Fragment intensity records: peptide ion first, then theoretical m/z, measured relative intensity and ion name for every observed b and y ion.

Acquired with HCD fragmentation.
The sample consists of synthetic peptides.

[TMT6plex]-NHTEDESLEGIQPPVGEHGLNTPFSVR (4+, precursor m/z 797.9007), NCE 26
- (175.119, 5) y1
- (356.185, 3) b4^2
- (413.698, 6) b5^2
- (478.220, 11) b6^2
- (481.272, 2) b2
- (521.736, 29) b7^2
- (536.283, 5) y15^3
- (578.278, 9) b8^2
- (582.320, 1) b3
- (605.341, 5) y5
- (642.799, 23) b9^2
- (657.333, 2) y12^2
- (671.310, 41) b10^2
- (706.388, 2) y6
- (711.362, 3) b4
- (727.852, 8) b11^2
- (745.390, 2) y21^3
- (755.394, 10) y14^2
- (788.405, 2) y22^3
- (791.881, 6) b12^2
- (803.920, 100) y15^2
- (820.431, 3) y7
- (826.389, 3) b5
- (867.950, 6) y16^2
- (924.492, 4) y17^2
- (953.003, 21) y18^2
- (990.537, 4) y9
- (1017.524, 12) y19^2
- (1042.464, 4) b7
- (1117.582, 4) y21^2
- (1127.596, 3) y10
- (1155.548, 5) b8
- (1284.591, 3) b9
- (1341.612, 4) b10
- (1454.696, 3) b11
- (1606.834, 3) y15

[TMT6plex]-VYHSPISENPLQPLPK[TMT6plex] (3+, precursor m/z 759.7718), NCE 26
- (473.328, 43) y2
- (628.827, 43) b9^2
- (677.354, 29) b10^2
- (683.465, 100) y4
- (733.896, 29) b11^2
- (797.925, 43) b12^2
- (1256.647, 14) b9

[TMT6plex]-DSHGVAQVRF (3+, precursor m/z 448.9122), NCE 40
- (166.086, 2) y1
- (285.148, 100) b3^2
- (313.658, 60) b4^2
- (322.187, 6) y2
- (345.197, 49) b1
- (363.193, 7) b5^2
- (398.711, 6) b6^2
- (421.256, 7) y3
- (432.229, 65) b2
- (457.254, 2) y8^2
- (462.740, 2) b7^2
- (549.314, 10) y4
- (569.288, 6) b3
- (620.352, 36) y5
- (626.310, 11) b4
- (719.420, 8) y6
- (725.378, 1) b5
- (776.441, 18) y7

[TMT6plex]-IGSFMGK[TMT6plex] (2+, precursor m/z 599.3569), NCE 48
- (343.254, 80) b1
- (376.276, 51) y1
- (400.276, 63) b2
- (433.297, 100) y2
- (487.308, 95) b3
- (564.338, 49) y3
- (634.376, 41) b4
- (711.406, 17) y4
- (765.417, 14) b5
- (798.438, 8) y5
- (822.438, 4) b6
- (855.460, 26) y6

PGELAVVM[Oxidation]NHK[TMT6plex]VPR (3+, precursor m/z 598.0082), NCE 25
- (155.081, 12) b2
- (284.124, 38) b3
- (397.208, 25) b4
- (468.245, 25) b5
- (563.821, 12) y7^2
- (613.355, 38) y8^2
- (662.890, 62) y9^2
- (698.408, 100) y10^2
- (754.950, 50) y11^2
- (819.472, 38) y12^2
- (847.982, 62) y13^2

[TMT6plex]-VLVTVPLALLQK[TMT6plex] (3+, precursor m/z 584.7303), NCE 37
- (329.239, 9) b1
- (376.276, 65) y1
- (442.323, 15) b2
- (504.334, 97) y2
- (541.391, 16) b3
- (617.418, 49) y3
- (642.439, 42) b4
- (730.502, 16) y4
- (741.507, 100) b5
- (801.540, 12) y5
- (951.644, 11) b7
- (1022.681, 15) b8

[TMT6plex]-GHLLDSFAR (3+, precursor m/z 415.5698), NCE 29
- (175.119, 7) y1
- (212.629, 15) b2^2
- (246.156, 3) y2
- (269.171, 13) b3^2
- (287.192, 6) b1
- (325.713, 2) b4^2
- (383.226, 9) b5^2
- (393.224, 5) y3
- (424.251, 100) b2
- (426.742, 2) b6^2
- (480.257, 33) y4
- (537.335, 25) b3
- (595.283, 60) y5
- (708.367, 27) y6
- (821.452, 3) y7

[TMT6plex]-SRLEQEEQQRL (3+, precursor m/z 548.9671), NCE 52
- (132.102, 21) y1
- (237.155, 97) b2^2
- (288.203, 34) y2
- (293.697, 10) b3^2
- (317.202, 76) b1
- (358.219, 100) b4^2
- (416.262, 28) y3
- (422.248, 66) b5^2
- (486.769, 90) b6^2
- (544.320, 38) y4
- (551.291, 52) b7^2
- (615.320, 24) b8^2
- (673.363, 28) y5
- (679.349, 7) b9^2
- (715.430, 28) b4
- (802.405, 17) y6
- (843.489, 7) b5
- (930.464, 10) y7
- (972.531, 10) b6
- (1059.506, 21) y8
- (1101.574, 7) b7
- (1172.591, 7) y9

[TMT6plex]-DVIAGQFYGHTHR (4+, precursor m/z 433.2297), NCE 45
- (175.119, 27) y1
- (275.646, 2) y4^2
- (304.157, 3) y5^2
- (312.178, 7) y2
- (345.197, 100) b1
- (385.688, 2) y6^2
- (413.226, 11) y3
- (444.266, 56) b2
- (550.284, 3) y4
- (557.350, 14) b3
- (607.306, 13) y5
- (628.387, 1) b4
- (770.369, 6) y6
- (917.438, 2) y7

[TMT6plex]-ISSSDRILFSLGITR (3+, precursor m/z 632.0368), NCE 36
- (175.119, 64) y1
- (343.254, 18) b1
- (430.286, 9) b2
- (438.243, 55) b6^2
- (446.272, 18) y4
- (517.318, 9) b3
- (551.327, 9) b8^2
- (559.356, 18) y5
- (588.367, 91) y10^2
- (604.350, 18) b4
- (624.861, 9) b9^2
- (646.388, 45) y6
- (668.377, 27) b10^2
- (719.377, 55) b5
- (724.919, 18) b11^2
- (753.430, 100) b12^2
- (776.428, 45) y14^2
- (793.457, 64) y7
- (809.972, 27) b13^2
- (860.496, 36) b14^2
- (906.541, 45) y8
- (1019.625, 36) y9

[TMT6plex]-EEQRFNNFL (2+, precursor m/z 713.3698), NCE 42
- (132.102, 9) y1
- (279.170, 22) y2
- (359.213, 80) b1
- (386.711, 40) b4^2
- (488.255, 100) b2
- (517.267, 22) b6^2
- (574.288, 32) b7^2
- (616.314, 60) b3
- (647.823, 7) b8^2
- (772.415, 2) b4
- (810.426, 6) y6
- (938.484, 29) y7
- (1033.526, 3) b6
- (1067.527, 16) y8
- (1147.569, 4) b7

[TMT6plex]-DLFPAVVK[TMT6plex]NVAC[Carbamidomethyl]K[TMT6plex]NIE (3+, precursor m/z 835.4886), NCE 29
- (261.145, 1) y2
- (345.197, 65) b1
- (458.281, 63) b2
- (605.350, 100) b3
- (664.921, 45) b8^2
- (702.402, 6) b4
- (721.942, 46) b9^2
- (732.445, 13) y4
- (767.445, 26) y9^2
- (771.476, 49) b10^2
- (773.440, 19) b5
- (806.995, 34) b11^2
- (816.979, 29) y10^2
- (866.513, 12) y11^2
- (872.508, 20) b6
- (887.010, 8) b12^2
- (892.476, 18) y5
- (902.032, 6) y12^2
- (950.558, 92) y13^2
- (963.513, 29) y6
- (971.576, 10) b7
- (1024.092, 27) y14^2
- (1062.582, 9) y7
- (1065.639, 3) b13^2
- (1080.634, 20) y15^2
- (1176.624, 29) y8
- (1533.882, 6) y9

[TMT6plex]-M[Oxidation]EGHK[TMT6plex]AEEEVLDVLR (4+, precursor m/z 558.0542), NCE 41
- (175.119, 100) y1
- (288.203, 22) y2
- (350.668, 28) b4^2
- (353.200, 27) b5^3
- (376.879, 24) b6^3
- (377.206, 20) b1
- (387.271, 83) y3
- (419.894, 26) b7^3
- (462.908, 26) b8^3
- (502.298, 92) y4
- (505.922, 19) b9^3
- (506.248, 26) b2
- (529.297, 12) b5^2
- (563.270, 22) b3
- (564.815, 5) b6^2
- (615.382, 88) y5
- (629.337, 8) b7^2
- (693.858, 10) b8^2
- (714.451, 37) y6
- (758.379, 17) b9^2
- (765.440, 13) y11^2
- (843.493, 17) y7
- (972.536, 14) y8
- (1101.579, 6) y9
- (1172.616, 5) y10

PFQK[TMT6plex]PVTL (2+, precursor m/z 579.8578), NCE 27
- (132.102, 11) y1
- (233.150, 12) y2
- (245.128, 37) b2
- (365.726, 77) b4^2
- (373.187, 31) b3
- (414.252, 23) b5^2
- (429.271, 97) y4
- (457.797, 9) y6^2
- (463.787, 66) b6^2
- (531.331, 5) y7^2
- (730.445, 100) b4
- (786.529, 30) y5
- (914.587, 27) y6
- (926.566, 3) b6
- (1061.656, 9) y7